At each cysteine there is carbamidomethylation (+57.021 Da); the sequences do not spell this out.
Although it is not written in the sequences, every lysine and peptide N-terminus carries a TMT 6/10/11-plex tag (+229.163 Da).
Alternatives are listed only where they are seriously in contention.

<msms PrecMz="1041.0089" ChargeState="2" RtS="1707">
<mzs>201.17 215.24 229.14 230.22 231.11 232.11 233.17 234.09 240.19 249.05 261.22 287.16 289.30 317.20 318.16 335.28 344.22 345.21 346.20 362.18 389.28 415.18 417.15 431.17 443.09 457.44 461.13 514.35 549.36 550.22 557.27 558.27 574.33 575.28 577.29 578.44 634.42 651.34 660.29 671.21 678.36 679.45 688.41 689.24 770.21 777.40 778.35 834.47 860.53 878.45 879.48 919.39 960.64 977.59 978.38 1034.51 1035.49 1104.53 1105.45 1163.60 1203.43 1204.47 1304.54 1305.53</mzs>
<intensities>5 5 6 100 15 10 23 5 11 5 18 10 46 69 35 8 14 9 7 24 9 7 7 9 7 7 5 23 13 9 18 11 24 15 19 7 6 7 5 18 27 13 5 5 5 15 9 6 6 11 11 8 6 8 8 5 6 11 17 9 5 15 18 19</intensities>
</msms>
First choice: SPYTVTVGQACNPAACR
How sure: secure
Next best: n/a
Matched intensity: 42%; Cleavages seen: 12 of 16; Measured neutral mass: 2080.003 Da; Residues whose order the peaks leave open: A10-C11, P13-A15, C16-R17
Marked peaks: 289.30 [a1+], 317.20 [b1+], 335.28 [y2+], 549.36 [a3+], 557.27 [y5-NH3+], 574.33 [y5+], 577.29 [b3+], 578.44 [b3+ isotope], 660.29 [b4-H2O+], 671.21 [y6-NH3+], 678.36 [b4+], 679.45 [b4+ isotope], 688.41 [y6+], 777.40 [b5+], 778.35 [b5+ isotope], 834.47 [y15++], 860.53 [b6-H2O+], 878.45 [b6+], 919.39 [y8+], 977.59 [b7+], 1034.51 [b8+], 1104.53 [y10+], 1203.43 [y11+], 1304.54 [y12+]

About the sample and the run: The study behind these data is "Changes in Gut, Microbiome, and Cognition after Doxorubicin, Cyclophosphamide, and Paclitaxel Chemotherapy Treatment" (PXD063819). Species of origin: Mus musculus. The peptides come from proteins digested with trypsin. What were the spectra measured on? Orbitrap Eclipse. MS2 resolution: low (0.5 m/z tolerance).